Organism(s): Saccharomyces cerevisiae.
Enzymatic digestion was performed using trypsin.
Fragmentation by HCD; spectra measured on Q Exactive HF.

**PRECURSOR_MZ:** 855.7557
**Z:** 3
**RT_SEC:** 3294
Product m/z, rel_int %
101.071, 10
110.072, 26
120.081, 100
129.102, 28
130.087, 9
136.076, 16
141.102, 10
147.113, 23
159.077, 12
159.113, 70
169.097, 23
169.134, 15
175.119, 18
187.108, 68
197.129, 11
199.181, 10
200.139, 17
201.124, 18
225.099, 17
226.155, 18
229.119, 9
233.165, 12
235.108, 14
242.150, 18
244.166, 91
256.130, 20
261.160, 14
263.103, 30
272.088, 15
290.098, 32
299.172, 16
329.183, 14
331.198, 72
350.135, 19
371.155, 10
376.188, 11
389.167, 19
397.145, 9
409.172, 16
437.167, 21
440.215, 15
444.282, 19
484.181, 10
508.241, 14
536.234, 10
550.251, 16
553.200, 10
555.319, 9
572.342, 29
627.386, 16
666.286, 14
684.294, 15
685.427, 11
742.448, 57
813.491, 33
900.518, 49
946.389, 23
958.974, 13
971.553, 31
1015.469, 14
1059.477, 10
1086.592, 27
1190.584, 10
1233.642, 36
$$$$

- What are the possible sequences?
  VSSDFLGDSHSSIFDASAGIQLSPK (confidence 0.99)

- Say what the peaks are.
  147.113 -> y1 | 244.166 -> y2 | 331.198 -> y3 | 444.282 -> y4 | 572.342 -> y5 | 685.427 -> y6 | 742.448 -> y7 | 813.491 -> y8 | 900.518 -> y9 | 971.553 -> y10 | 1233.642 -> y12 | 958.974 -> y19++ | 187.108 -> b2 | 389.167 -> b4 | 536.234 -> b5 | 129.102 -> y1-H2O | 130.087 -> y1-NH3 | 226.155 -> y2-H2O | 555.319 -> y5-NH3 | 169.097 -> b2-H2O | 256.130 -> b3-H2O | 371.155 -> b4-H2O | 159.113 -> a2 | 508.241 -> a5 | 159.077 -> int. AS | 201.124 -> int. SI | 225.099 -> int. SH | 233.165 -> int. FL-CO | 235.108 -> int. DF-CO | 242.150 -> int. IQ | 261.160 -> int. FL | 263.103 -> int. DF | 272.088 -> int. SSD-H2O | 290.098 -> int. SSD | 299.172 -> int. GIQ | 329.183 -> int. QLS | 350.135 -> int. SDF | 376.188 -> int. DFL | 397.145 -> int. GDSH | 437.167 -> int. SSDF | 101.071 -> imm. Q | 110.072 -> imm. H | 120.081 -> imm. F

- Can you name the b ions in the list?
  b2, b4 and b5.

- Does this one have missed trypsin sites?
  Zero.

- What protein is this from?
  Glyceraldehyde-3-phosphate dehydrogenase 3 (TDH3, P00359), residues 280 to 304.

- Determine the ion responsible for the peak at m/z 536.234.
  Identity of m/z 536.234: b5 - the first 5 residues (VSSDF), charge 1+.